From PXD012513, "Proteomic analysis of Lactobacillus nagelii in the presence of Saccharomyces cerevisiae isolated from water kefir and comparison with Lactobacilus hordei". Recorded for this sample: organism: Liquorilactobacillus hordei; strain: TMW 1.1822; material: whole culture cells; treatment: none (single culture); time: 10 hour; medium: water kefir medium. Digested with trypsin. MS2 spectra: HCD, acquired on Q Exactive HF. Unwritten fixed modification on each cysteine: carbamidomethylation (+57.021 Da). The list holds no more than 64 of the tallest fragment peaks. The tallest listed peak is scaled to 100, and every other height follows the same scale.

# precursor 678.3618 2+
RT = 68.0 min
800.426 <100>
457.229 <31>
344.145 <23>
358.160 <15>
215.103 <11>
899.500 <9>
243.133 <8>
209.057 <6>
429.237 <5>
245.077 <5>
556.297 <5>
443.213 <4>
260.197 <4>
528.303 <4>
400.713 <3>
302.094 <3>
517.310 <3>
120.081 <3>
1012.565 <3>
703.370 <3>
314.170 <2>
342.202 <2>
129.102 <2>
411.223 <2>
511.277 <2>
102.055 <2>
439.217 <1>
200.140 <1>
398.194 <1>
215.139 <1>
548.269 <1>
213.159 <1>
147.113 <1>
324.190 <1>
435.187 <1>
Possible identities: {"VDELVPGESAIAR": "near certain"}
Formula: C58H98N16O21
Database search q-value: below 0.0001
Taxon: Liquorilactobacillus hordei
Measured neutral mass: 1354.709 Da
Residues whose order the peaks leave open: V1-D2, G7-E8, S9-R13
Identified fragments: 800.426 y8 | 457.229 b4 | 344.145 b3 | 358.160 internal-DEL | 215.103 b2 | 899.500 y9 | 243.133 internal-EL | 429.237 a4 | 245.077 internal-DE | 556.297 b5 | 528.303 a5 | 400.713 y8++ | 517.310 y5 | 703.370 y7 | 342.202 internal-ELV | 102.055 imm E | 439.217 b4-H2O | 215.139 internal-EL-CO | 213.159 internal-LV | 324.190 internal-ELV-H2O